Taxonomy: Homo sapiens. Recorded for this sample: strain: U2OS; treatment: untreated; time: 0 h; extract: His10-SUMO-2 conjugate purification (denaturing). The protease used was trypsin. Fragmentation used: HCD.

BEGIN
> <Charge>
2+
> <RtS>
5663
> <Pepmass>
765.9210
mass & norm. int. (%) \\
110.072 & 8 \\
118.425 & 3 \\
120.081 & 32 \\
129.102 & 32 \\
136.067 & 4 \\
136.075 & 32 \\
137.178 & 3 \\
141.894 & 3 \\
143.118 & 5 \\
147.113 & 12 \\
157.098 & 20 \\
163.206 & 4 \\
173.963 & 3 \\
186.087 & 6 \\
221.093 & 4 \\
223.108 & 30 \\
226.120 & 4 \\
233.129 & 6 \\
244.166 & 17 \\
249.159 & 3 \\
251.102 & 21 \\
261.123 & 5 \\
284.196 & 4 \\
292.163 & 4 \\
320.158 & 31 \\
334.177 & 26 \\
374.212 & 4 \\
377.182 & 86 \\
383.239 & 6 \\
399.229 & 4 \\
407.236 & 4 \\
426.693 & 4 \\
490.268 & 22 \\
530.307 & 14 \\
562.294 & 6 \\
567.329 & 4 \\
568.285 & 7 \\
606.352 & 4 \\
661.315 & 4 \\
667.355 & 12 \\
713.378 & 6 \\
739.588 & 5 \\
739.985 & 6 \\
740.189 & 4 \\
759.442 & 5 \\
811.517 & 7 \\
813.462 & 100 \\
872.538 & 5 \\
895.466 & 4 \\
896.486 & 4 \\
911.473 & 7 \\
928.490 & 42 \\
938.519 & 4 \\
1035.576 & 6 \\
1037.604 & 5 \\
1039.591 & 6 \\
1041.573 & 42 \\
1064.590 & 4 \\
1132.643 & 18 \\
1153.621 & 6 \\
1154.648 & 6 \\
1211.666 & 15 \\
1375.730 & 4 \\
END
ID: (carb)-LYGLLDPSVFHVK (confident, 99%)
PTMs: carbamylation on the N-terminus; Matched intensity: 70%; Protein match: Nucleolar complex protein 4 homolog (NOC4L, Q9BVI4); Residues the ladder does not order: P7-V9, H11-V12
Explained peaks: 110.072 [imm H]; 120.081 [imm F]; 129.102 [a1]; 136.075 [imm Y]; 147.113 [y1]; 157.098 [b1]; 221.093 [internal YG]; 284.196 [internal GLL]; 292.163 [a2]; 320.158 [b2]; 334.177 [internal YGL]; 377.182 [b3]; 383.239 [y3]; 407.236 [y7²⁺]; 490.268 [b4]; 530.307 [y4]; 568.285 [internal PSVFH]; 606.352 [y11²⁺]; 667.355 [internal PSVFHV]; 813.462 [y7]; 911.473 [y8-NH3]; 928.490 [y8]; 1041.573 [y9]; 1154.648 [y10]; 1211.666 [y11]